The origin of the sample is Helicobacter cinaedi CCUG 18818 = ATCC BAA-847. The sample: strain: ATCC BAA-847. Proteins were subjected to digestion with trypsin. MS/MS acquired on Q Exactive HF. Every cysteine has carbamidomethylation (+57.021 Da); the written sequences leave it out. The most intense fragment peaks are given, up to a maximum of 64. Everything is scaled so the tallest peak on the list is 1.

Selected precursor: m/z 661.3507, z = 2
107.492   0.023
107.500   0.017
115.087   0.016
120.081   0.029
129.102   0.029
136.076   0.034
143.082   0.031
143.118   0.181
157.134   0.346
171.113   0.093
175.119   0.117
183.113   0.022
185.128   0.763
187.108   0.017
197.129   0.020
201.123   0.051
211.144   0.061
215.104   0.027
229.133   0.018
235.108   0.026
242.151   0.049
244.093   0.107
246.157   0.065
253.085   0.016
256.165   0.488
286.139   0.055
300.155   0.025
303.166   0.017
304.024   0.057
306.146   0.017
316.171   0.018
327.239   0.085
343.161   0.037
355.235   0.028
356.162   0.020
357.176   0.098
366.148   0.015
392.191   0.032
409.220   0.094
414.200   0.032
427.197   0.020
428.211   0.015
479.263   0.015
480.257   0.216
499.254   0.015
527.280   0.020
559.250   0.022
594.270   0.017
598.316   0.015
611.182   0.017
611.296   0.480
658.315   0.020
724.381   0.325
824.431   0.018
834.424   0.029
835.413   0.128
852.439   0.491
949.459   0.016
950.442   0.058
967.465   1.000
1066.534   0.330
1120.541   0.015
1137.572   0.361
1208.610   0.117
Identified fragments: 175.119 = y1; 246.157 = y2; 409.220 = y3; 480.257 = y4; 611.296 = y5; 724.381 = y6; 852.439 = y7; 967.465 = y8; 1066.534 = y9; 1137.572 = y10; 1208.610 = y11; 185.128 = b2; 256.165 = b3; 355.235 = b4; 598.316 = b6; 392.191 = y3-NH3; 594.270 = y5-NH3; 835.413 = y7-NH3; 949.459 = y8-H2O; 950.442 = y8-NH3; 1120.541 = y10-NH3; 824.431 = b8-H2O; 157.134 = a2; 327.239 = a4; 115.087 = internal-AA-CO; 143.082 = internal-AA; 143.118 = internal-AV-CO; 171.113 = internal-AV; 187.108 = internal-VD-CO; 215.104 = internal-VD; 235.108 = internal-AY; 242.151 = internal-QL; 244.093 = internal-DQ; 286.139 = internal-AVD; 306.146 = internal-AYA; 316.171 = internal-LMA; 343.161 = internal-VDQ; 357.176 = internal-DQL; 366.148 = internal-MAY; 414.200 = internal-AVDQ; 136.076 = imm. Y
Ranked matches: {"LAAVDQLMAYAR": "99%"}
Formula: C58H96N16O17S | Calculated mass: 1320.6860 Da | Explained intensity: 92% | Cleavages seen: 11 of 11 | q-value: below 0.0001 | Neutral mass: 1320.687 Da | Stretches of unproven order: none